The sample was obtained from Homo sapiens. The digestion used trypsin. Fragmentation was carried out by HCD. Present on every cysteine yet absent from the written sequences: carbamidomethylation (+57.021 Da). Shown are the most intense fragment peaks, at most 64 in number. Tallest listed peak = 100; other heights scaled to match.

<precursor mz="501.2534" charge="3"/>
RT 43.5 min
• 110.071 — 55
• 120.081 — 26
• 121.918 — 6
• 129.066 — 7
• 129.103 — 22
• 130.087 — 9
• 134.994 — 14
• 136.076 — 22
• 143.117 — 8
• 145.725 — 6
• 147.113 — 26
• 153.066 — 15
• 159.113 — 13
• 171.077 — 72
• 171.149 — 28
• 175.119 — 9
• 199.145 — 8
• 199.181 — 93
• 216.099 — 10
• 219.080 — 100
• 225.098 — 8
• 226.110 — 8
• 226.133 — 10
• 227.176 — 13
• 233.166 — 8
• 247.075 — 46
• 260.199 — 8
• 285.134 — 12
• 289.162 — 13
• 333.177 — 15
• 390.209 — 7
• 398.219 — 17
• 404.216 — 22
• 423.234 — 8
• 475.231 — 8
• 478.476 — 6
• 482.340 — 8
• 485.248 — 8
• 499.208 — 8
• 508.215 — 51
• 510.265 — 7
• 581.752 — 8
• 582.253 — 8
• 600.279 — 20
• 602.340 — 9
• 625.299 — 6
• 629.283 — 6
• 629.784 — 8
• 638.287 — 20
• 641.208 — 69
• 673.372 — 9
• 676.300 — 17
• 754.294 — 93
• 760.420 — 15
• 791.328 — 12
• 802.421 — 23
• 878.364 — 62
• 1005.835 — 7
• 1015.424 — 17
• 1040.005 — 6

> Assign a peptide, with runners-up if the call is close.
LILFHSDNSGENR, very high, 99%

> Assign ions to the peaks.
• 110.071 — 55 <H immonium>
• 120.081 — 26 <F immonium>
• 121.918 — 6 <?>
• 129.066 — 7 <?>
• 129.103 — 22 <?>
• 130.087 — 9 <?>
• 134.994 — 14 <?>
• 136.076 — 22 <?>
• 143.117 — 8 <?>
• 145.725 — 6 <?>
• 147.113 — 26 <?>
• 153.066 — 15 <?>
• 159.113 — 13 <?>
• 171.077 — 72 <?>
• 171.149 — 28 <?>
• 175.119 — 9 <y1>
• 199.145 — 8 <?>
• 199.181 — 93 <a2>
• 216.099 — 10 <?>
• 219.080 — 100 <?>
• 225.098 — 8 <?>
• 226.110 — 8 <?>
• 226.133 — 10 <?>
• 227.176 — 13 <b2>
• 233.166 — 8 <?>
• 247.075 — 46 <?>
• 260.199 — 8 <?>
• 285.134 — 12 <?>
• 289.162 — 13 <y2>
• 333.177 — 15 <?>
• 390.209 — 7 <?>
• 398.219 — 17 <LFH internal>
• 404.216 — 22 <?>
• 423.234 — 8 <?>
• 475.231 — 8 <y4>
• 478.476 — 6 <?>
• 482.340 — 8 <?>
• 485.248 — 8 <LFHS internal>
• 499.208 — 8 <y9-H2O 2+>
• 508.215 — 51 <y9 2+>
• 510.265 — 7 <?>
• 581.752 — 8 <y10 2+>
• 582.253 — 8 <y10 2+ M+1>
• 600.279 — 20 <?>
• 602.340 — 9 <?>
• 625.299 — 6 <?>
• 629.283 — 6 <y11-H2O 2+>
• 629.784 — 8 <y11-NH3 2+>
• 638.287 — 20 <y11 2+>
• 641.208 — 69 <?>
• 673.372 — 9 <?>
• 676.300 — 17 <y6>
• 754.294 — 93 <?>
• 760.420 — 15 <?>
• 791.328 — 12 <y7>
• 802.421 — 23 <?>
• 878.364 — 62 <y8>
• 1005.835 — 7 <?>
• 1015.424 — 17 <y9>
• 1040.005 — 6 <?>

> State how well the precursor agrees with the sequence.
Referenced to the computed m/z of 501.2513, the error is +4.2 ppm.

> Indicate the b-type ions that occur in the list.
b2.

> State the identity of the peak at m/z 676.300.
m/z 676.300 represents y6, namely the last 6 residues (NSGENR), charge 1+.